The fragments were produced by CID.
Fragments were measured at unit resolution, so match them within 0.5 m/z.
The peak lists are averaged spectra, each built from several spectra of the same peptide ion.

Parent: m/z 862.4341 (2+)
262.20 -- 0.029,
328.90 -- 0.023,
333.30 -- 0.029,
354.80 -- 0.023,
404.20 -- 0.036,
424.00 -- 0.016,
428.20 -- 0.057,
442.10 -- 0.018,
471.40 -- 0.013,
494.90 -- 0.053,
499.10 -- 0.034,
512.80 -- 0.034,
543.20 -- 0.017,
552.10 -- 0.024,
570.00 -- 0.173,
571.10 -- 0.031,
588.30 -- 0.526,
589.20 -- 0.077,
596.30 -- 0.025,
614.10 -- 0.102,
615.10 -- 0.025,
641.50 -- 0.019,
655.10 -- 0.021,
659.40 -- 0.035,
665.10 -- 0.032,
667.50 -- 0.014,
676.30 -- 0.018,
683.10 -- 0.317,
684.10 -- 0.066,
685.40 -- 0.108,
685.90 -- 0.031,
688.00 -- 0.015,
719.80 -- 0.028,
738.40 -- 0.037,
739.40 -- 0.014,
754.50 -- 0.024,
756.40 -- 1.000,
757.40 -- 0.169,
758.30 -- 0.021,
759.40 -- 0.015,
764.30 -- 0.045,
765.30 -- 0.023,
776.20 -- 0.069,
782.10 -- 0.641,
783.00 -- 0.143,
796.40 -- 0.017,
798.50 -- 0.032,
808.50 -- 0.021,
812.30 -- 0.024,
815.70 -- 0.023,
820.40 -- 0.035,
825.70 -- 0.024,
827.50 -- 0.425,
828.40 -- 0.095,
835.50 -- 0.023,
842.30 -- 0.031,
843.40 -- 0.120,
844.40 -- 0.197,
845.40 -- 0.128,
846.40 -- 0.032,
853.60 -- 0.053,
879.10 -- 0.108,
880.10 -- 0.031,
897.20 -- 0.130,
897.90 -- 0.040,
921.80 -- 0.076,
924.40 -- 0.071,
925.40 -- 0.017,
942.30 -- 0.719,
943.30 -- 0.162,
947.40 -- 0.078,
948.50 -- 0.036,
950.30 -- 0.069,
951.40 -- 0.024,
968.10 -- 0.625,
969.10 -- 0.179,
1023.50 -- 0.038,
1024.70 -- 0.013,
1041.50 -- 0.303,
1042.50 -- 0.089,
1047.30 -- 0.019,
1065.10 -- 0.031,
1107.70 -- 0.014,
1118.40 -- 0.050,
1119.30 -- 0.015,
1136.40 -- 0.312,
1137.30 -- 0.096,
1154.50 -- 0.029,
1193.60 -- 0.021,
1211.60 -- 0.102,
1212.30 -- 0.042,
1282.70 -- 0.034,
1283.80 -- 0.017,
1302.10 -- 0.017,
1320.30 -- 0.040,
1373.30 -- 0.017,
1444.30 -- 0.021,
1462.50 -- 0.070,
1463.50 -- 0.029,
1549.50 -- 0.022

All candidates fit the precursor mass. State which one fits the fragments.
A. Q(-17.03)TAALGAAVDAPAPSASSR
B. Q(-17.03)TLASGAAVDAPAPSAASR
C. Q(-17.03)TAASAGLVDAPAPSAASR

C, Q(-17.03)TAASAGLVDAPAPSAASR. Looking at matched b and y ions, we get 9 for A, 19 for B and 28 for C.

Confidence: very high, 99%
What each peak is: y2 at 262.20, y4 at 404.20, b7-H2O at 552.10, b7 at 570.00, y6 at 588.30, y6 M+1 at 589.20, a8 at 655.10, b8-H2O at 665.10, b8 at 683.10, b8 M+1 at 684.10, y15^2 at 685.40, y8 or y17^2 at 756.40, b9-H2O at 764.30, b9 at 782.10, b9 M+1 at 783.00, y9 at 827.50, y9 M+1 at 828.40, b10-H2O at 879.10, b10-H2O M+1 at 880.10, b10 at 897.20, y10-H2O at 924.40, y10 at 942.30, y10 M+1 at 943.30, b11-H2O at 950.30, b11 at 968.10, b11 M+1 at 969.10, y11-H2O at 1023.50, y11-H2O M+1 at 1024.70, y11 at 1041.50, y11 M+1 at 1042.50, b13-H2O at 1118.40, b13 at 1136.40, b13 M+1 at 1137.30, y12 at 1154.50, y13-H2O at 1193.60, y13 at 1211.60, y14 at 1282.70, y14 M+1 at 1283.80, b15 at 1320.30, b17 at 1462.50, b17 M+1 at 1463.50, b18 at 1549.50